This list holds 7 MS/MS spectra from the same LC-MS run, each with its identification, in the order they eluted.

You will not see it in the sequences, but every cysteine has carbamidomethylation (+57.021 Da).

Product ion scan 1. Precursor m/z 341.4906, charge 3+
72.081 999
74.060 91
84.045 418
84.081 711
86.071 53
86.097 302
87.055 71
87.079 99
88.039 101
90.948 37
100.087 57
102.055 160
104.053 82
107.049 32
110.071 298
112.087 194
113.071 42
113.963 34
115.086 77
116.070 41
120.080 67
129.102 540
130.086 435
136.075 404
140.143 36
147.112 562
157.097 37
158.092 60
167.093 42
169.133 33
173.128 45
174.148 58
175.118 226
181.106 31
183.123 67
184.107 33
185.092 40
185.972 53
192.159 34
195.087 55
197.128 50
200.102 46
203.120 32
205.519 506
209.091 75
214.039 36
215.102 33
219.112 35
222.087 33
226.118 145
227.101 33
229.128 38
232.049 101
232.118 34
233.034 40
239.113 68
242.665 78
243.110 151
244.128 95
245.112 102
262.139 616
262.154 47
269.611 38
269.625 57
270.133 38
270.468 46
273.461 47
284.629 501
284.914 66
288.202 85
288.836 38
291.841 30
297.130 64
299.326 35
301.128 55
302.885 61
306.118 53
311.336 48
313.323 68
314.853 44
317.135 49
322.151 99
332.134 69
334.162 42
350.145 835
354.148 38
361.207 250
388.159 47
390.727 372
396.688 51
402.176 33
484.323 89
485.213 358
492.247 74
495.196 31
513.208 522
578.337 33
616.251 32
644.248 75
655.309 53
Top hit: ETHYMVDK [very high, 99%]
Formula: C44H67N11O15S
Matched intensity: 56%
Backbone bonds with an ion: 6 of 7
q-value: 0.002
Matched peaks: imm V (72.081); b3-H2O (350.145); imm K-NH3 (84.081); y2 (262.139); y1 (147.112); y1-H2O (129.102); b4-H2O (513.208); y1-NH3 (130.086); imm E-H2O (84.045); imm Y (136.075); imm H (110.071); y3 (361.207); a1 (102.055); y2-NH3 (245.112); imm D (88.039); y2-H2O (244.128); y1^2 (74.060); imm M (104.053); b5-H2O (644.248); y4 (492.247); internal TH (239.113); internal HY (301.128); y5 (655.309); y6^2 (396.688); internal THY (402.176); internal VD (215.102); y3^2 (181.106)

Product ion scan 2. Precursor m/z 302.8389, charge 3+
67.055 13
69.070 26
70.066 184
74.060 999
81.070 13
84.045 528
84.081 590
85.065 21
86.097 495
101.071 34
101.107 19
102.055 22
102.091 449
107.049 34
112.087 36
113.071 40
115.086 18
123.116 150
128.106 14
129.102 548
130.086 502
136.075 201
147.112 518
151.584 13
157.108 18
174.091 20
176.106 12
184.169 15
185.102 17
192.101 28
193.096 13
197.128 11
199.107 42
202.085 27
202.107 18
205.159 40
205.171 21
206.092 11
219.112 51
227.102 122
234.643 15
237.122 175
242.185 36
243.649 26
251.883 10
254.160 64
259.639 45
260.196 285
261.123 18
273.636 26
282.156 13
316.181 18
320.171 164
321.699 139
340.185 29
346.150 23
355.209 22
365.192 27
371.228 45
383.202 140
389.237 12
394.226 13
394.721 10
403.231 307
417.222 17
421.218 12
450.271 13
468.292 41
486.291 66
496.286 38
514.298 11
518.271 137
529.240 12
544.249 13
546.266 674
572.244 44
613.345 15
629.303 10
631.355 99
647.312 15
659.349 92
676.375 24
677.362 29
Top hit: TYRPEIK [very high, 99%]
Formula: C41H67N11O12
Matched intensity: 82%
Backbone bonds with an ion: 6 of 6
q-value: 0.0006
Matched peaks: y1^2 (74.060); internal YRPE (546.266); imm K-NH3 (84.081); y1-H2O (129.102); imm E-H2O (84.045); y1 (147.112); y1-NH3 (130.086); imm L/I (86.097); y6^2 (403.231); y2 (260.196); imm Y (136.075); imm P (70.066); a2 (237.122); internal YR (320.171); internal RPE (383.202); y5^2 (321.699); b4 (518.271); internal PE (227.102); y4 (486.291); internal RP (254.160); b4^2 (259.639); y3-H2O (371.228); internal PE-CO (199.107); internal RPEI (496.286); imm R-NH3 (112.087); y2-H2O (242.185); internal PEI (340.185); internal RPE-H2O (365.192); y4^2 (243.649); imm E (102.055); imm K (101.107); b3-H2O^2 (202.107); internal YRP (417.222); b5 (647.312); y4-H2O^2 (234.643); y6-H2O^2 (394.226); y3 (389.237); b3 (421.218); b5-H2O (629.303); y6-NH3^2 (394.721)

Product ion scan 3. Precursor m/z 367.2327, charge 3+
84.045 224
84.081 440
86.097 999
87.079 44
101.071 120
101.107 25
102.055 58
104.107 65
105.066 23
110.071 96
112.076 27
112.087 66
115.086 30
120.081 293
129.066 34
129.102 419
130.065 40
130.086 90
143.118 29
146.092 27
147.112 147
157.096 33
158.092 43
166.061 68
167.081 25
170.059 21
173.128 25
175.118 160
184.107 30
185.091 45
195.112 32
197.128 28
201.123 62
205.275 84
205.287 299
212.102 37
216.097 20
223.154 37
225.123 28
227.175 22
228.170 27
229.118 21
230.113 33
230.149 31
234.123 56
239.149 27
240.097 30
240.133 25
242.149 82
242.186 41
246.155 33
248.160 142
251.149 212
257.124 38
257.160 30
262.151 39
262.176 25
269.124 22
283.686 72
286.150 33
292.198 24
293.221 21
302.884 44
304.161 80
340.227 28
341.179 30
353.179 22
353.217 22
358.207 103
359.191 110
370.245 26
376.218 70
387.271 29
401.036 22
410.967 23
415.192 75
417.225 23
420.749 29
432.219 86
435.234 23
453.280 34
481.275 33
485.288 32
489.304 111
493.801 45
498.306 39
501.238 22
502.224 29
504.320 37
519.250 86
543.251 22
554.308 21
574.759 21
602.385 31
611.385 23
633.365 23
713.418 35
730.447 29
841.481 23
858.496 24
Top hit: IKQQLLQTK [very high, 99%]
Formula: C49H90N14O14
Matched intensity: 49%
Backbone bonds with an ion: 8 of 8
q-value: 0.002
Matched peaks: imm L/I (86.097); imm K-NH3 (84.081); y1-H2O (129.102); imm Q-NH3 (84.045); y1 (147.112); y2 (248.160); imm Q (101.071); y4 (489.304); y3-NH3 (359.191); y3-H2O (358.207); y1-NH3 (130.086); y3 (376.218); y8^2 (493.801); b2 (242.186); b4 (498.306); y6-NH3 (713.418); b4-NH3 (481.275); y8-NH3^2 (485.288); y5 (602.385); y2-H2O (230.149); y6 (730.447); y7-H2O^2 (420.749); b3 (370.245); imm K (101.107); y7 (858.496); y7-NH3 (841.481); b5 (611.385); b3-NH3 (353.217)

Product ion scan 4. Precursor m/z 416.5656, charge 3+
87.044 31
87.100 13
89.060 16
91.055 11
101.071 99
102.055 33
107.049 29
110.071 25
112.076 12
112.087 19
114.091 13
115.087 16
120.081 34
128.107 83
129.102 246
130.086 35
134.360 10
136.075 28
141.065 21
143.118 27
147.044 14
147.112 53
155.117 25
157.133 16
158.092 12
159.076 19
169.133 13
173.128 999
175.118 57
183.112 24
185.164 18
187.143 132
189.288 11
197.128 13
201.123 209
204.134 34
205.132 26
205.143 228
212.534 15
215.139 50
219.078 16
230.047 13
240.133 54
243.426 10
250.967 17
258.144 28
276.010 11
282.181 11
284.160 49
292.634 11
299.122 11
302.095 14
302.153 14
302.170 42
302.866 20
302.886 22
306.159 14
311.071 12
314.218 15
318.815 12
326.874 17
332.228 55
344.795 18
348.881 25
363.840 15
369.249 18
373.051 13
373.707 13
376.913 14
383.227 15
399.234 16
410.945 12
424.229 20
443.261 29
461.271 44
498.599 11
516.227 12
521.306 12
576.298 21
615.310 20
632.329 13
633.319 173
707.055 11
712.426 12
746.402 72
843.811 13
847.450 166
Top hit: TVTVTLGDEKGK [very high, 99%]
Formula: C53H94N14O20
Matched intensity: 66%
Backbone bonds with an ion: 10 of 11
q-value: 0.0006
Matched peaks: a2 (173.128); y1-H2O (129.102); b2 (201.123); y6 (633.319); y8 (847.450); internal TL-CO (187.143); y7 (746.402); y3 (332.228); internal EK-H2O (240.133); y1 (147.112); internal TL (215.139); b3-H2O (284.160); y4 (461.271); b3 (302.170); y1-NH3 (130.086); y2 (204.134); imm E (102.055); y4-H2O (443.261); internal EK (258.144); b2-H2O (183.112); y5 (576.298); y8^2 (424.229); y6-H2O (615.310); b4-H2O (383.227); y3-H2O (314.218); internal GDE (302.095); internal TL-H2O (197.128); y7^2 (373.707)

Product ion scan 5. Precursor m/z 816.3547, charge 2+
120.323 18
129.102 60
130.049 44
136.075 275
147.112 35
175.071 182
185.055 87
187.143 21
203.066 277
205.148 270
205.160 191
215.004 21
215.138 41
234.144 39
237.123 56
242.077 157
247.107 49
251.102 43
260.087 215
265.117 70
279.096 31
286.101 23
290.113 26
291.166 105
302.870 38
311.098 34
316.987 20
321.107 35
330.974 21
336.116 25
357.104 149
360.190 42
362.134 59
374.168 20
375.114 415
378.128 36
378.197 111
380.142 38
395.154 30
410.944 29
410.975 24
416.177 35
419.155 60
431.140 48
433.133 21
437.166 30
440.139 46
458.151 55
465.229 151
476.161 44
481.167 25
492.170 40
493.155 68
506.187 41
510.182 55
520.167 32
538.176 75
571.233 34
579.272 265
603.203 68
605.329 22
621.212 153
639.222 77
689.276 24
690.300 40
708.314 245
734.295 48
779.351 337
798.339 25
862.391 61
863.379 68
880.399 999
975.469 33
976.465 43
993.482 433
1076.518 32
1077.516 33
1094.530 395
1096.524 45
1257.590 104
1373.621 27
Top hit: DSGDYTITAENSSGSK [very high, 99%]
Formula: C65H102N18O31
Matched intensity: 80%
Backbone bonds with an ion: 14 of 15
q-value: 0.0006
Matched peaks: y9 (880.399); y10 (993.482); b4 (375.114); y11 (1094.530); y8 (779.351); b2 (203.066); imm Y (136.075); y6 (579.272); y7 (708.314); b3 (260.087); a2 (175.071); b3-H2O (242.077); b6-H2O (621.212); y5 (465.229); b4-H2O (357.104); y4 (378.197); y3 (291.166); y12 (1257.590); b2-H2O (185.055); b6 (639.222); b5 (538.176); internal YT (265.117); y9-NH3 (863.379); y9-H2O (862.391); y1-H2O (129.102); internal DYT-H2O (362.134); internal YT-CO (237.123); a5 (510.182); internal YT-H2O (247.107); b7-H2O (734.295); internal DY-CO (251.102); y10-NH3 (976.465); y4-H2O (360.190); internal TI (215.138); y7-H2O (690.300); y2 (234.144); internal DYT (380.142); internal TAEN (416.177); y1 (147.112); y10-H2O (975.469); y11-H2O 13C (1077.516); y11-H2O (1076.518); b5-H2O (520.167); internal DY (279.096); internal GDYT (437.166); internal GDY (336.116); internal TI-CO (187.143)

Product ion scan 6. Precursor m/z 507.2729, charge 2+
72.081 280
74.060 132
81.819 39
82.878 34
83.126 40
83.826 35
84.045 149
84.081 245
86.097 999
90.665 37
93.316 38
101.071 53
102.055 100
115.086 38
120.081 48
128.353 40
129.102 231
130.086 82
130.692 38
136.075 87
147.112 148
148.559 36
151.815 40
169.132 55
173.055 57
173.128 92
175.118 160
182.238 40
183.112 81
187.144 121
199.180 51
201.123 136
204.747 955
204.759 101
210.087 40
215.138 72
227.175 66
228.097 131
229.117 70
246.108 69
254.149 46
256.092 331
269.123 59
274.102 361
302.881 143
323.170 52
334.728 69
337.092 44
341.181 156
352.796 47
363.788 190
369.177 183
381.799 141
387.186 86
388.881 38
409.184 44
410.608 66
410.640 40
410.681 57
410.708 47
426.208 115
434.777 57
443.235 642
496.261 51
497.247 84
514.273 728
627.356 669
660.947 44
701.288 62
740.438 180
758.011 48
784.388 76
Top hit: DGTLLAPGNR [very high, 99%]
Formula: C42H72N14O15
Matched intensity: 51%
Backbone bonds with an ion: 6 of 9
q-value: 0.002
Matched peaks: imm L/I (86.097); y5 (514.273); y6 (627.356); y4 (443.235); b3 (274.102); b3-H2O (256.092); b4-H2O (369.177); y7 (740.438); y1 (175.118); imm T (74.060); internal TL-CO (187.144); y4-NH3 (426.208); b4 (387.186); y5-NH3 (497.247); internal TL (215.138); a3 (246.108); internal LL (227.175); internal PGN (269.123); b2 (173.055); internal LL-CO (199.180)

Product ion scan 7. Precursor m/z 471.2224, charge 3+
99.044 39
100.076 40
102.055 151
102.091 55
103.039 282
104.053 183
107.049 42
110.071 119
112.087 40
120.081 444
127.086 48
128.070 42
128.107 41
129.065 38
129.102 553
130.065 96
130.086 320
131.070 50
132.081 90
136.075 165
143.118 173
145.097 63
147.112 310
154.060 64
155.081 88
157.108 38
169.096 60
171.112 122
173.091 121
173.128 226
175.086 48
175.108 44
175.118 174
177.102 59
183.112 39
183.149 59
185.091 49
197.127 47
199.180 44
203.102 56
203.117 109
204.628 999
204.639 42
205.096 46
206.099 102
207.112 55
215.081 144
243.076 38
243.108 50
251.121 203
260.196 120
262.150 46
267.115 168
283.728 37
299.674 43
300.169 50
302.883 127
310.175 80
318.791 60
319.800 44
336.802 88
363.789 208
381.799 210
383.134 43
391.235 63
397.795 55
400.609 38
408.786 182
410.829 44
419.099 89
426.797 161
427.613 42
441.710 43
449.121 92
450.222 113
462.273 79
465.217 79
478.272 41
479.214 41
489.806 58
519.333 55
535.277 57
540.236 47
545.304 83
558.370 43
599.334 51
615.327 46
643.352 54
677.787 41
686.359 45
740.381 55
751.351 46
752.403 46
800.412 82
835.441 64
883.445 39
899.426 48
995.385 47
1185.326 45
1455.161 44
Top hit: M(+15.99)FGLM(+15.99)NSHAMLK [very high, 99%]
Formula: C60H98N16O17S3
Matched intensity: 27%
Backbone bonds with an ion: 8 of 11
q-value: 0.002
Matched peaks: y1-H2O (129.102); imm F (120.081); y1-NH3 (130.086); y1 (147.112); imm M (104.053); a2 (267.115); y2 (260.196); imm H (110.071); y7 (800.412); y4 (462.273); b4 (465.217); y3 (391.235); y5 (599.334); y5^2 (300.169); y6 (686.359); y8-CH4SO (883.445)

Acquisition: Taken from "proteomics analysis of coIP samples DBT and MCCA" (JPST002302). The sample comes from Mus musculus. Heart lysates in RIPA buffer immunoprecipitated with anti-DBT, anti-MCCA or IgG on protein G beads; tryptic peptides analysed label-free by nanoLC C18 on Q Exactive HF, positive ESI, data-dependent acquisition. Conditions of this sample: genotype: wild type; treatment: IgG control pull-down. Proteins were subjected to digestion with trypsin. The spectra were recorded with HCD fragmentation.